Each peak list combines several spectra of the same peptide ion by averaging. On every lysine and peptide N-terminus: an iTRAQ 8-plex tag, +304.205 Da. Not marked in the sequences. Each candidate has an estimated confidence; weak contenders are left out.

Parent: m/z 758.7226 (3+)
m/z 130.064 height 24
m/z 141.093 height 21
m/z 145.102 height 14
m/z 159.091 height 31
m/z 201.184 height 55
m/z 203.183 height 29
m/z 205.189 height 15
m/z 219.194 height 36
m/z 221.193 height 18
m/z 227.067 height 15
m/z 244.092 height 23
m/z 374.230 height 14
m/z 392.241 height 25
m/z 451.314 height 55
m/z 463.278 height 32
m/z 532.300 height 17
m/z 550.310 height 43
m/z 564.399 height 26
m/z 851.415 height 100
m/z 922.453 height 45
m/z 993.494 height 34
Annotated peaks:
y1: 451.314
y2: 564.399
b1: 392.241
b2: 463.278
b3: 550.310
b5: 851.415
b6: 922.453
b7: 993.494
b3-H2O: 532.300
internal-QD: 244.092
imm. W: 159.091
Best match: SASWDAAVQDMEDLK
P(correct): 99%
Could also be: n/a
PTMs: only the fixed ones
Theoretical neutral mass: 2273.1459 Da
Species: Arabidopsis thaliana
Residues the ladder does not order: W4-D5, V8-D13

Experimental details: Sample source (organism): Arabidopsis thaliana. The fragmentation method was HCD.